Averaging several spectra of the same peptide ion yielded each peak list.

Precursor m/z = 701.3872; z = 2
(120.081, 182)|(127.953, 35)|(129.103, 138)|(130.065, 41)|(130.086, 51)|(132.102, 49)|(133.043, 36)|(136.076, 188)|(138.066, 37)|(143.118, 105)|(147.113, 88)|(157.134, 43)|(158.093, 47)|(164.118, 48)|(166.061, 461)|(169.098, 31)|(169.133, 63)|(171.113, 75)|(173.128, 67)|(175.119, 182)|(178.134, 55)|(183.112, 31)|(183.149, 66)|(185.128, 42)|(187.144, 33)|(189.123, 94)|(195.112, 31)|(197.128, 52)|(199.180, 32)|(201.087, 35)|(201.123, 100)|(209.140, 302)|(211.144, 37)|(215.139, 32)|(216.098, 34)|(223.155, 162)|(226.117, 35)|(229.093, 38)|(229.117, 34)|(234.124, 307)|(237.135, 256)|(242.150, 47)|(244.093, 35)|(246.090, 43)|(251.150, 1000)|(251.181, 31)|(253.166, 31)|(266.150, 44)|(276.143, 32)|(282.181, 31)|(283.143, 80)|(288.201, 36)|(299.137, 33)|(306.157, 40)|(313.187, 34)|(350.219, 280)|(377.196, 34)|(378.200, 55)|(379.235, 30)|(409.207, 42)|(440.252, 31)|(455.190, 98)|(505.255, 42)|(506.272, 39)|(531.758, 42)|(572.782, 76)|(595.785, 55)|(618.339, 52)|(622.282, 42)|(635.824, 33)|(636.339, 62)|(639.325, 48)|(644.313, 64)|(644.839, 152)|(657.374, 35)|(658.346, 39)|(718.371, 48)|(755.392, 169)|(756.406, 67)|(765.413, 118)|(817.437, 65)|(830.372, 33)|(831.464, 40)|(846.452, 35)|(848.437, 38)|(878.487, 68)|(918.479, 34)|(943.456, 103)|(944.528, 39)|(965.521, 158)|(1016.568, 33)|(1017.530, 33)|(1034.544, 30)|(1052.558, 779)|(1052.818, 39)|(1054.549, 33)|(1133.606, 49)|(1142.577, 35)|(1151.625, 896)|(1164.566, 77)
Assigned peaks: 175.119: y1 +R; 306.157: y2 +M; 377.196: y3 +A; 505.255: y4 +Q; 618.339: y5 +L; 765.413: y6 +F; 878.487: y7 +L; 965.521: y8 +S; 1052.558: y9 +S; 1151.625: y10 +V; 644.839: y11 2+ +H; 251.150: b2 +IH; 350.219: b3 +V; 158.093: y1-NH3; 1034.544: y9-H2O; 1133.606: y10-H2O; 636.339: y11-NH3 2+; 506.272: b5-H2O; 440.252: b8-H2O 2+; 223.155: a2; 173.128: internal-SL-CO; 183.112: internal-SL-H2O; 201.123: internal-SL; 209.140: internal-HV-CO; 237.135: internal-HV; 242.150: internal-LQ; 313.187: internal-LQA; 120.081: imm. F
Peptide: IHVSSLFLQAMR
Conf.: very high, 99%
Next best: n/a
Modifications: none
Elemental formula: C63H104N18O16S
Calculated monoisotopic mass: 1400.7598 Da
Intensity explained: 54%
Protein: PTS system mannose-specific EIIC component (manY, P69801)
Residues: 139-150
Species: Escherichia coli
Order taken from the database: none

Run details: The sample originates from Escherichia coli. The method of fragmentation was HCD.